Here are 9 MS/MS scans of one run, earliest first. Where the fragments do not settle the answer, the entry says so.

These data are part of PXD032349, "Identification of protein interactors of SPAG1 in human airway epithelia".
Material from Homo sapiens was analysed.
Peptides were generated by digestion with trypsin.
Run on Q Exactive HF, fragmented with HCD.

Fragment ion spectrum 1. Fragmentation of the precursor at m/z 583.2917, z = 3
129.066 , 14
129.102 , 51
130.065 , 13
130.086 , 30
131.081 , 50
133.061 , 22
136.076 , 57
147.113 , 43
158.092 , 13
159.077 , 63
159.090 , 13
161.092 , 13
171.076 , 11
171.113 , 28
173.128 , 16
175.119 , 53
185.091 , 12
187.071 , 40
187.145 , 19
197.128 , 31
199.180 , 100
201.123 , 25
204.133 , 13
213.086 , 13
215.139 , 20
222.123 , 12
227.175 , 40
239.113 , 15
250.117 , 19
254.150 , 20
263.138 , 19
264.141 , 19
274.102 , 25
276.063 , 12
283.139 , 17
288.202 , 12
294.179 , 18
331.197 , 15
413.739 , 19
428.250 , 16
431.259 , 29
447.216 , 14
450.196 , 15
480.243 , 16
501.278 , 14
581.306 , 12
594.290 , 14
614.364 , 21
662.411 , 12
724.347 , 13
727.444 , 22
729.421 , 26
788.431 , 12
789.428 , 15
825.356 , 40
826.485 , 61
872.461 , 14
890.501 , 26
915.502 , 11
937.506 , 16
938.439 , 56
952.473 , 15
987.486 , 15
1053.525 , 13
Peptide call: SADAGSFSPTPGQIGGAVK with an M+1 precursor [strong, 85%]
Intensity explained: 27%
Protein: Phosphatidylinositol 4-phosphate 3-kinase C2 domain-containing subunit alpha (PIK3C2A, O00443)
Interpreted peaks:
- y_1-H2O, 129.102
- y_1-NH3, 130.086
- a_2, 131.081
- y_1, 147.113
- b_2, 159.077
- b_3, 274.102
- int. PGQ, 283.139
- y_9²⁺, 413.739
- y_5, 431.259
- y_8, 729.421
- y_9, 826.485

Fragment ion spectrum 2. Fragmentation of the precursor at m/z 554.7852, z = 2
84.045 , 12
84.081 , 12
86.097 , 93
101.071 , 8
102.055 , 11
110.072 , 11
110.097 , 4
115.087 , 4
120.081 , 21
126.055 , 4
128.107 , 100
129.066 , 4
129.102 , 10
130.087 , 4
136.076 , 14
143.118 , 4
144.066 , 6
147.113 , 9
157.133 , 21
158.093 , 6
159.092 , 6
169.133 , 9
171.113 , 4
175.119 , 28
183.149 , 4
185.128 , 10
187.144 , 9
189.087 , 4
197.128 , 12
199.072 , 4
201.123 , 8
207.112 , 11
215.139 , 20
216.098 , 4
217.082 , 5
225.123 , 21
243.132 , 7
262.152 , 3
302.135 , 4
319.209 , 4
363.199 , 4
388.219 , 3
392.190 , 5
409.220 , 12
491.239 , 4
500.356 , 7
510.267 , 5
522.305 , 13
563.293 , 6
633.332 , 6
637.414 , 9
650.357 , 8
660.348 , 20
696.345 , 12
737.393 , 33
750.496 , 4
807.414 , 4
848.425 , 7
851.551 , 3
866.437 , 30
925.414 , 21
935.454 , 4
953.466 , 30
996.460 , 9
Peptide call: [+42.0106]-LSESQLSFR [strong, 85%]
Precursor error: -0.2 ppm
Intensity explained: 63%
Protein: RNA-binding protein 14 (RBM14, Q96PK6)
Interpreted peaks:
- imm(E-H2O), 84.045
- imm(L/I), 86.097
- imm(Q), 101.071
- imm(E), 102.055
- imm(F), 120.081
- a_1, 128.107
- y_1-NH3, 158.093
- y_1, 175.119
- int. SE-CO, 189.087
- int. SE-H2O, 199.072
- int. LS, 201.123
- a_2, 215.139
- int. SQ, 216.098
- int. SE, 217.082
- b_2-H2O, 225.123
- b_2, 243.132
- y_3-NH3, 392.190
- y_3, 409.220
- y_4, 522.305
- y_5-NH3, 633.332
- y_5, 650.357
- y_6, 737.393
- y_7-H2O, 848.425
- y_7, 866.437
- y_8-H2O, 935.454
- y_8, 953.466

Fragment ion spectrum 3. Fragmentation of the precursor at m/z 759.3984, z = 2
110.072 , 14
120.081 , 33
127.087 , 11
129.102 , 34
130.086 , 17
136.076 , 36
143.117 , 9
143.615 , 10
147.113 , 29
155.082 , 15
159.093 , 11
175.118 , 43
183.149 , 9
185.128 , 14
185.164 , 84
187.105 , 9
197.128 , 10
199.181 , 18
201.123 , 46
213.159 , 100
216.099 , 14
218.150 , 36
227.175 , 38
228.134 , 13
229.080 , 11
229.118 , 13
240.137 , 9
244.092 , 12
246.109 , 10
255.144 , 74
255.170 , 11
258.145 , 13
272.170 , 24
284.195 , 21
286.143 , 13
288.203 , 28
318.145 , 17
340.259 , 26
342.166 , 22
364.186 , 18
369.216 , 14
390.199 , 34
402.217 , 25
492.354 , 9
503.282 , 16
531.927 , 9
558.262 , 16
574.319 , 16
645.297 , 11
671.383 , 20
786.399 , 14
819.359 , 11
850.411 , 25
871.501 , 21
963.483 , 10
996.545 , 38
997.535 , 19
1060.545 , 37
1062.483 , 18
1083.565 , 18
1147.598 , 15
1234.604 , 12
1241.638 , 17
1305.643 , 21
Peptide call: VLASSPIM[+15.9949]EAIGN[+0.9840]AK [very strong, 99%]
Precursor error: +1.0 ppm
Intensity explained: 44%
Protein: Unconventional myosin-Vb (MYO5B, Q9ULV0)
Interpreted peaks:
- y_1-H2O, 129.102
- y_1-NH3, 130.086
- y_1, 147.113
- a_2, 185.164
- y_2-NH3, 201.123
- b_2, 213.159
- y_2, 218.150
- int. GN[+0.9840]A, 244.092
- int. ASS, 246.109
- b_3, 284.195
- y_4, 390.199
- y_5, 503.282
- int. PIM[+15.9949]EA, 558.262
- y_6, 574.319
- y_8-CH4SO, 786.399
- y_8, 850.411
- y_9, 963.483
- y_10, 1060.545
- y_11-CH4SO, 1083.565
- y_12, 1234.604
- y_13-CH4SO, 1241.638
- y_13, 1305.643

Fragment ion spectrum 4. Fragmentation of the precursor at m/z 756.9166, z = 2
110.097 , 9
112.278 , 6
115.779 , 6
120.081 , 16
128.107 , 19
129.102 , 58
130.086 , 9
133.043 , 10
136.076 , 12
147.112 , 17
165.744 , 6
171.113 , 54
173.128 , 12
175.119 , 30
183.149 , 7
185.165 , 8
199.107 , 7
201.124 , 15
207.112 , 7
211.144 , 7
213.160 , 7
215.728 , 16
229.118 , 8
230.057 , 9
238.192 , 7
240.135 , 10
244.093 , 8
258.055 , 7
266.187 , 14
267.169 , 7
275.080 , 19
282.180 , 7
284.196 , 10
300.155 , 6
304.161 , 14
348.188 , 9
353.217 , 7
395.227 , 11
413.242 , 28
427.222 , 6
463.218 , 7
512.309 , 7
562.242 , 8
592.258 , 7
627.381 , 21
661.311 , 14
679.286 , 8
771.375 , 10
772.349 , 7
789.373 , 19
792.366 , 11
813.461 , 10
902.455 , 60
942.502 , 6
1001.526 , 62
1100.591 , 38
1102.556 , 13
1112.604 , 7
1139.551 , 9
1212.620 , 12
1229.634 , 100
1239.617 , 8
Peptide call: [+42.0106]-LKEVVLQVEEER [strong, 85%]
Precursor error: -0.6 ppm
Intensity explained: 51%
Protein: Myosin-14 (MYH14, Q7Z406)
Interpreted peaks:
- a_1, 128.107
- y_1, 175.119
- int. VL-CO, 185.165
- int. EV-CO, 201.124
- int. VL, 213.160
- int. EV, 229.118
- b_2-H2O, 266.187
- b_2-NH3, 267.169
- b_2, 284.196
- y_2, 304.161
- b_3-H2O, 395.227
- b_3, 413.242
- b_4, 512.309
- y_4, 562.242
- y_5, 661.311
- y_6-NH3, 772.349
- y_6, 789.373
- y_7, 902.455
- y_8, 1001.526
- y_9, 1100.591
- y_10-NH3, 1212.620
- y_10, 1229.634

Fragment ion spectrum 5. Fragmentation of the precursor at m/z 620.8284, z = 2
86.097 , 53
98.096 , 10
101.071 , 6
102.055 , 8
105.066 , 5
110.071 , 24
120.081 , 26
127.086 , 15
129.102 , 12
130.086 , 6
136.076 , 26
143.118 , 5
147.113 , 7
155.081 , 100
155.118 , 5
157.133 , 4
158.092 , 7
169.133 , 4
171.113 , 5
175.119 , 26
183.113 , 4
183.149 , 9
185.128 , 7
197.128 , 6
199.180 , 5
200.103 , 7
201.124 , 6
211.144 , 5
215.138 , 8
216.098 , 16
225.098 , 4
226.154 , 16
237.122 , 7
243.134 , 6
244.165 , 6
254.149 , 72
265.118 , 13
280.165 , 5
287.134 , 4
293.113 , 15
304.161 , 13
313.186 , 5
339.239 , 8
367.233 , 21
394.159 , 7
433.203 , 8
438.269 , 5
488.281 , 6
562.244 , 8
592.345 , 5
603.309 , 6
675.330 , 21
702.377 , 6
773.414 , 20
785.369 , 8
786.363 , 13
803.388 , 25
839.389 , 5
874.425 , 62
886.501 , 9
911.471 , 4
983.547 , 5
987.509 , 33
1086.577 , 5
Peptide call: [+26.0157]-AGVLAQLEEER [strong, 90%]
Precursor error: -3.0 ppm
Intensity explained: 64%
Protein: Myosin-14 (MYH14, Q7Z406)
Interpreted peaks:
- imm(L/I), 86.097
- imm(Q), 101.071
- imm(E), 102.055
- a_2, 127.086
- b_2, 155.081
- int. LA-CO, 157.133
- y_1-NH3, 158.092
- y_1, 175.119
- int. LA, 185.128
- int. AQ, 200.103
- int. LE-CO, 215.138
- a_3, 226.154
- int. LE, 243.134
- b_3, 254.149
- y_2-NH3, 287.134
- y_2, 304.161
- int. LAQ, 313.186
- a_4, 339.239
- b_4, 367.233
- y_3, 433.203
- b_5, 438.269
- y_4, 562.244
- y_5, 675.330
- y_6-NH3, 786.363
- y_6, 803.388
- y_7, 874.425
- y_8, 987.509
- y_9, 1086.577

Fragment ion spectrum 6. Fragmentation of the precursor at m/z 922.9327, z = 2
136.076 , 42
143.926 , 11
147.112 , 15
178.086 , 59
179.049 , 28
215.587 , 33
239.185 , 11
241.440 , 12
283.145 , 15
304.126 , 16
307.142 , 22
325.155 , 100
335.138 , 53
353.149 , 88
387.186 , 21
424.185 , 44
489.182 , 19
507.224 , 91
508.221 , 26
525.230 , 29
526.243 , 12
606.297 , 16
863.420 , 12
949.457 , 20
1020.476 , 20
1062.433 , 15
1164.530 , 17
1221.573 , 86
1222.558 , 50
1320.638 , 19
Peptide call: [+42.0106]-YFATVGGSASETNIEEK [strong, 85%]
Precursor error: +1.8 ppm
Intensity explained: 72%
Protein: Unconventional myosin-Vb (MYO5B, Q9ULV0)
Interpreted peaks:
- imm(Y), 136.076
- y_1, 147.112
- a_1, 178.086
- a_2, 325.155
- b_2-H2O, 335.138
- b_2, 353.149
- y_3-H2O, 387.186
- b_3, 424.185
- b_4-H2O, 507.224
- b_4, 525.230
- b_5-H2O, 606.297
- y_8, 949.457
- y_9, 1020.476
- y_11, 1164.530
- y_12, 1221.573
- y_13, 1320.638

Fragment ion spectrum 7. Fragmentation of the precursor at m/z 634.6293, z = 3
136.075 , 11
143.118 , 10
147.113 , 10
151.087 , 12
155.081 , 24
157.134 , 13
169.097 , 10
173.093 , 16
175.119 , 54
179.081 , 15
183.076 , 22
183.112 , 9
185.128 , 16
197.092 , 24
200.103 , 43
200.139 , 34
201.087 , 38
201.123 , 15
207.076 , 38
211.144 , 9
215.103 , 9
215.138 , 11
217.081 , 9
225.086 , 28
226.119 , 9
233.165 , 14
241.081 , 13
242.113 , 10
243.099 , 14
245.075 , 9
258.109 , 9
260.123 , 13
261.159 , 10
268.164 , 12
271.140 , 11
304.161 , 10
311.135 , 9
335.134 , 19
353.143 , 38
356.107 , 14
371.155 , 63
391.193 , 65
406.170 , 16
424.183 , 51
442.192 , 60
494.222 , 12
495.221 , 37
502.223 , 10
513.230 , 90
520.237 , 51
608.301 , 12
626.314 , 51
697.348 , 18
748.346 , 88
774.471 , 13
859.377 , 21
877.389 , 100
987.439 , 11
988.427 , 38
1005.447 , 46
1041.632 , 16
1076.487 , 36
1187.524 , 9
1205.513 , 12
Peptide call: [+42.0106]-EAQAALAEAQEDLESER [moderate, 75%]
Interpreted peaks:
- int. AL-CO, 157.134
- int. AE-CO, 173.093
- y_1, 175.119
- int. AE-H2O, 183.076
- int. AL, 185.128
- int. AQ, 200.103
- int. AE, 201.087
- a_2, 215.103
- int. ES, 217.081
- b_2-H2O, 225.086
- b_2, 243.099
- int. ED, 245.075
- int. QE, 258.109
- int. AQA, 271.140
- y_2, 304.161
- b_3-H2O, 353.143
- b_3, 371.155
- y_3, 391.193
- b_4-H2O, 424.183
- b_4, 442.192
- y_8-H2O²⁺, 494.222
- b_5-H2O, 495.221
- y_4-H2O, 502.223
- b_5, 513.230
- y_4, 520.237
- b_6-H2O, 608.301
- b_6, 626.314
- b_7, 697.348
- y_6, 748.346
- y_7-H2O, 859.377
- y_7, 877.389
- y_8-H2O, 987.439
- y_8-NH3, 988.427
- y_8, 1005.447
- y_9, 1076.487
- y_10-H2O, 1187.524
- y_10, 1205.513

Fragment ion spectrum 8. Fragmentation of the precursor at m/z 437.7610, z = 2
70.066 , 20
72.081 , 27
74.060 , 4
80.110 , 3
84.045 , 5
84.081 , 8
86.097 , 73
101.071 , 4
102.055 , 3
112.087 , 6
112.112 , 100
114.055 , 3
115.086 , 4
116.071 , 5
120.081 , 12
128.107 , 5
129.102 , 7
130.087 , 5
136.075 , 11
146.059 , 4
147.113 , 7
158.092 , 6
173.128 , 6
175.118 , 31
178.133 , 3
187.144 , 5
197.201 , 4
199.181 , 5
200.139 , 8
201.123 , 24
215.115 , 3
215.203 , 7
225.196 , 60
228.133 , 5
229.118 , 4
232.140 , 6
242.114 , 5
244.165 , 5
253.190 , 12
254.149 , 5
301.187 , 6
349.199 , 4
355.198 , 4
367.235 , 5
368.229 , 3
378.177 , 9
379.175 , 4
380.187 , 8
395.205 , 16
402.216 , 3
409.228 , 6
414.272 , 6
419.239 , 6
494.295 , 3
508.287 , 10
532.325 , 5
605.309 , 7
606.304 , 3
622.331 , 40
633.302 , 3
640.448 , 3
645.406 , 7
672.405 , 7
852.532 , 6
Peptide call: [+26.0157]-LLNIYGR [strong, 85%]
Precursor error: +0.2 ppm
Intensity explained: 59%
Protein: Unconventional myosin-Id (MYO1D, O94832)
Interpreted peaks:
- imm(L/I), 86.097
- imm(R-NH3), 112.087
- a_1, 112.112
- imm(Y), 136.075
- y_1-NH3, 158.092
- y_1, 175.118
- int. LN-CO, 200.139
- y_2-NH3, 215.115
- a_2, 225.196
- int. LN, 228.133
- y_2, 232.140
- b_2, 253.190
- b_3, 367.235
- y_3-NH3, 378.177
- y_3, 395.205
- y_4, 508.287
- y_5-NH3, 605.309
- y_5, 622.331

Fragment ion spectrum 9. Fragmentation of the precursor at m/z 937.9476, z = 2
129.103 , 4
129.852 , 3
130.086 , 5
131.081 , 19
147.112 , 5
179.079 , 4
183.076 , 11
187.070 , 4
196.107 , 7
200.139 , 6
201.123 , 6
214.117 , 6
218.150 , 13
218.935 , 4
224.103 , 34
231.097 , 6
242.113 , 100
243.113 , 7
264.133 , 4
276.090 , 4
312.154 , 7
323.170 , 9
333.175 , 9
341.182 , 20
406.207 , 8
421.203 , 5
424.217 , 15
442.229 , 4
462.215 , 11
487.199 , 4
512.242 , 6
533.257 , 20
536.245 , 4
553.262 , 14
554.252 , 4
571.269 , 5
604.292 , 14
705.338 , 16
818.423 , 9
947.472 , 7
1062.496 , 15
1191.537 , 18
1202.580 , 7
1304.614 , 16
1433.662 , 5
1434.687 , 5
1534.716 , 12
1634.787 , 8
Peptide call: [+42.0106]-AQVTELEDELTAAEDAK [moderate, 80%]
Interpreted peaks:
- y_1-H2O, 129.103
- y_1-NH3, 130.086
- y_1, 147.112
- int. DA, 187.070
- y_2-H2O, 200.139
- y_2-NH3, 201.123
- a_2, 214.117
- y_2, 218.150
- b_2-H2O, 224.103
- int. TE, 231.097
- b_2, 242.113
- b_3-H2O, 323.170
- y_3, 333.175
- b_3, 341.182
- b_4-H2O, 424.217
- b_4, 442.229
- y_4, 462.215
- int. ELED, 487.199
- y_5, 533.257
- b_5-H2O, 553.262
- b_5-NH3, 554.252
- b_5, 571.269
- y_6, 604.292
- y_7, 705.338
- y_8, 818.423
- y_9, 947.472
- y_10, 1062.496
- y_11, 1191.537
- y_12, 1304.614
- y_13, 1433.662
- y_14, 1534.716